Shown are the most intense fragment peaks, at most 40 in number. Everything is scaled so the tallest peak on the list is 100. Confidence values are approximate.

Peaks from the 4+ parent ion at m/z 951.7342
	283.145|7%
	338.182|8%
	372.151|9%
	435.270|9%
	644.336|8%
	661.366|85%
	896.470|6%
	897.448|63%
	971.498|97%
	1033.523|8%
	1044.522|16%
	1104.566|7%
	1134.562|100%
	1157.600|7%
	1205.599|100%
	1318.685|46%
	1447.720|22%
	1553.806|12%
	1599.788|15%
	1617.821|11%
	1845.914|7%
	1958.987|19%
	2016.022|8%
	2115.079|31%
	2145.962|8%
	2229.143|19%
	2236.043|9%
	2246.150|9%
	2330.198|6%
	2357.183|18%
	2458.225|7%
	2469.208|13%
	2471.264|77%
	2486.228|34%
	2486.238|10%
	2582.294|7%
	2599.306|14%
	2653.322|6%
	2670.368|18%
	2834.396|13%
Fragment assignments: {"y8": 1134.562, "y9": 1205.599, "y7": 971.498, "y5": 661.366, "y10": 1318.685, "b22": 2486.228, "b19": 2115.079, "y11": 1447.720, "b17": 1958.987, "b20": 2229.143, "b21": 2357.183, "b24": 2670.368, "b14-H2O": 1599.788, "b23": 2599.306, "b22-NH3": 2469.208, "b14": 1617.821, "NQE internal": 372.151, "y3": 435.270, "b18": 2016.022, "b9": 1033.523, "y5-NH3": 644.336, "b3": 338.182, "b10": 1104.566, "b16": 1845.914, "b23-NH3": 2582.294, "a22": 2458.225, "b8": 896.470, "b24-NH3": 2653.322}
Candidate: LHSMKEGIHAQQKEPMIGVNQELAYFYPELFR
Estimated confidence: confident, 99%
Modifications: none; Intensity explained: 75%; Protein match: Alpha-S1-casein (CSN1S1, P02662); Residues: 135-166

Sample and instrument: Taxonomy: Homo sapiens. Digestion: trypsin. Instrument: Q Exactive, HCD.